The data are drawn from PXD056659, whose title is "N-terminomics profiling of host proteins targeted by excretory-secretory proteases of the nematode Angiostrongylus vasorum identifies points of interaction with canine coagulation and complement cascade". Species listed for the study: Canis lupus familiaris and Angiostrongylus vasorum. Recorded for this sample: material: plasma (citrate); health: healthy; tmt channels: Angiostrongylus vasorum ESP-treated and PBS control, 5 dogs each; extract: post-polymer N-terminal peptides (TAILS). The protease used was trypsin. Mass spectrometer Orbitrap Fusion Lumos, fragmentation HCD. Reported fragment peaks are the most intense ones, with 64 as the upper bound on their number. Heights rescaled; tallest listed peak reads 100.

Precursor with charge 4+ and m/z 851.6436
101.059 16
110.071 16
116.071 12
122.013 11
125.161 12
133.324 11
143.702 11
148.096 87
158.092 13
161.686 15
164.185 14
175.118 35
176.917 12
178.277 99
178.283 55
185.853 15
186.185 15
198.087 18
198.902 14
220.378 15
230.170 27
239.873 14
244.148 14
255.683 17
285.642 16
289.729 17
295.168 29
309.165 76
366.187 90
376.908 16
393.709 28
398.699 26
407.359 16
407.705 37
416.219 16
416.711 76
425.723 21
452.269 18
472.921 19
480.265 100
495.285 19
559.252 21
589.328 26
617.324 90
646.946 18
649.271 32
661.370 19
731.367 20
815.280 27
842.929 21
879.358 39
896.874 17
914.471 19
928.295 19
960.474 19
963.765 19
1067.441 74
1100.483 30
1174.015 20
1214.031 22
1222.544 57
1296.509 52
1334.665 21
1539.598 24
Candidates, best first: {"(tmt)-SYHNTQPFSTK(tmt)DQDNDSTTENC(cam)AER": "99%"}
Modifications: a TMT 6/10/11-plex tag on the N-terminus, a TMT 6/10/11-plex tag on K11 and carbamidomethylation on C22
Elemental formula: C134[13C]8H217N39[15N]2O54S
Specificity: one end was not made by the enzyme
Annotated peaks: y1 = 175.12, y5 = 649.27, y7 = 879.36, y9 = 1067.44, y11 = 1296.51, y13 = 1539.60, y17(2+) = 1100.48, y18(2+) = 1174.02, y19(2+) = 1222.54, b2 = 480.27, b3 = 617.32, b3(2+) = 309.17, b4 = 731.37, b4(2+) = 366.19, b5(2+) = 416.71, b6 = 960.47, y1-NH3 = 158.09, y19-NH3(2+) = 1214.03, b5-H2O(2+) = 407.71, a2 = 452.27, a3 = 589.33, int STK(tmt)D = 661.37, Imm-H = 110.07, whole tag = 230.17